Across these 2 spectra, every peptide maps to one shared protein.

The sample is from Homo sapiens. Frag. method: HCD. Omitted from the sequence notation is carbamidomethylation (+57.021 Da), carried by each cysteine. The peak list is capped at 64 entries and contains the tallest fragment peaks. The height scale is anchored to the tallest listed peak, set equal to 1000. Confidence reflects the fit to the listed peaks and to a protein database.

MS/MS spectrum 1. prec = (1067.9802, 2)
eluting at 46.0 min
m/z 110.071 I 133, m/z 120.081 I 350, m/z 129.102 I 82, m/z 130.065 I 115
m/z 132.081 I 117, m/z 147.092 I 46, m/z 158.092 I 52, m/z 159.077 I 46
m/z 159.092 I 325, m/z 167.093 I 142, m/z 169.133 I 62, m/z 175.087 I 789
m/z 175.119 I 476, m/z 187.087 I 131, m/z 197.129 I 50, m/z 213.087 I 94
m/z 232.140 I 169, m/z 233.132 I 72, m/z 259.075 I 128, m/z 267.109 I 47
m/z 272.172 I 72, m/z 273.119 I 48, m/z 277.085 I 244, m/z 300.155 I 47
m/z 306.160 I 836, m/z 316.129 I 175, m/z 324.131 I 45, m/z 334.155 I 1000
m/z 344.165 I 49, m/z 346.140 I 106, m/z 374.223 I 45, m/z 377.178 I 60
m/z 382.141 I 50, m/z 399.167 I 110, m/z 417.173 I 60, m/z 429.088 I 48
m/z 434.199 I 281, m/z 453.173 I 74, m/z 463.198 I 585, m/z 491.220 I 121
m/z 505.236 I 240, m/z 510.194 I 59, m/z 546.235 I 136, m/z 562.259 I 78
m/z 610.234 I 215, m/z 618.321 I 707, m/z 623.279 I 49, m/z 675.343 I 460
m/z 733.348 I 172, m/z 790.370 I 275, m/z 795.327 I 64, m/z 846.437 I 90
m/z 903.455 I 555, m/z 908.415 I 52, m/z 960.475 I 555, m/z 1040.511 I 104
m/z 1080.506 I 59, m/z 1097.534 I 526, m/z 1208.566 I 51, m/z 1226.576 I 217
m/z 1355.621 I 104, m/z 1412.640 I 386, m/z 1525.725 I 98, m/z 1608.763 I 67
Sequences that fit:
1. FWEM(ox)IGEEHGIDLAGSDRG 99%
Annotated peaks:
- 110.071: immonium H
- 120.081: immonium F
- 159.092: immonium W
- 232.140: y2
- 259.075: int. EM(ox)-H2O
- 267.109: int. EH
- 277.085: int. EM(ox)
- 300.155: int. IGE
- 306.160: a2
- 316.129: int. WE
- 324.131: int. EHG
- 334.155: b2
- 417.173: y4-NH3
- 434.199: y4
- 453.173: int. GEEH
- 463.198: b3
- 491.220: y5
- 546.235: b4-CH4SO
- 562.259: y6
- 610.234: b4
- 675.343: y7
- 790.370: y8
- 903.455: y9
- 960.475: y10
- 1080.506: y11-NH3
- 1097.534: y11
- 1208.566: y12-H2O
- 1226.576: y12
- 1355.621: y13
- 1412.640: y14
- 1525.725: y15
- 1608.763: y16-CH4SO

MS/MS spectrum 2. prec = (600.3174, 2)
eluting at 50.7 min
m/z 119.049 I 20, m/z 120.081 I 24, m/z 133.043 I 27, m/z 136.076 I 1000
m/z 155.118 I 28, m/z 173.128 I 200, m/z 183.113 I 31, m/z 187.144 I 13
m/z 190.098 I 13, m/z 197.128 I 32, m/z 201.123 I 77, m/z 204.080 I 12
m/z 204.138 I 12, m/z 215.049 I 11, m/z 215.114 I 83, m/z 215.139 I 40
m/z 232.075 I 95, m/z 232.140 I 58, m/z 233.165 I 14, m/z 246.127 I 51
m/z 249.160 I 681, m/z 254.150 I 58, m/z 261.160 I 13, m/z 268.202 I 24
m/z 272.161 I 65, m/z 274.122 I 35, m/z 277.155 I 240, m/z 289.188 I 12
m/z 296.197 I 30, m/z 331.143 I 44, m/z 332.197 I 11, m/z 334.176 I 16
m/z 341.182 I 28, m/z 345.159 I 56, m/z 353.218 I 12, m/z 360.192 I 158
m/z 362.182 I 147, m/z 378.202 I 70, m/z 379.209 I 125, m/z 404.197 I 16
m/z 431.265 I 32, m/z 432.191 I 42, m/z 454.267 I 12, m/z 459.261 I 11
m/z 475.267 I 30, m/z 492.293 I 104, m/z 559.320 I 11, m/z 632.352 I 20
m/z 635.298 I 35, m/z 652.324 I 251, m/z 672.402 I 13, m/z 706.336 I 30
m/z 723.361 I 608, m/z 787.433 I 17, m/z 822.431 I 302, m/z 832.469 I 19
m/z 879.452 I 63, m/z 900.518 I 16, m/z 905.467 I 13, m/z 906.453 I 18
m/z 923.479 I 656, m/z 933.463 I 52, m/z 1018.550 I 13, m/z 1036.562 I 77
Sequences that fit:
1. YLTVACIFRG 99%
Annotated peaks:
- 120.081: immonium F
- 133.043: immonium C(cam)
- 136.076: immonium Y
- 173.128: int. TV-CO
- 183.113: int. TV-H2O
- 187.144: int. LT-CO
- 197.128: int. LT-H2O
- 201.123: int. TV
- 204.080: int. AC-CO
- 215.114: y2-NH3
- 215.139: int. LT
- 232.075: int. AC
- 232.140: y2
- 233.165: int. IF-CO
- 246.127: int. CI-CO
- 249.160: a2
- 254.150: int. TVA-H2O
- 261.160: int. IF
- 272.161: int. TVA
- 274.122: int. CI
- 277.155: b2
- 331.143: int. VAC
- 345.159: int. ACI
- 360.192: b3-H2O
- 362.182: y6^2+
- 378.202: b3
- 379.209: y3
- 432.191: int. TVAC
- 459.261: b4-H2O
- 475.267: y4-NH3
- 492.293: y4
- 635.298: y5-NH3
- 652.324: y5
- 706.336: y6-NH3
- 723.361: y6
- 822.431: y7
- 905.467: y8-H2O
- 906.453: y8-NH3
- 923.479: y8
- 1018.550: y9-H2O
- 1036.562: y9

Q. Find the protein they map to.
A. Tubulin beta-1 chain (TUBB1, Q9H4B7).

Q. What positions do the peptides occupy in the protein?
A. FWEMIGEEHGIDLAGSDRG (20-38), YLTVACIFRG (310-319).

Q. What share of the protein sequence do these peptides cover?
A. 6% of the protein: 29 of 451 residues.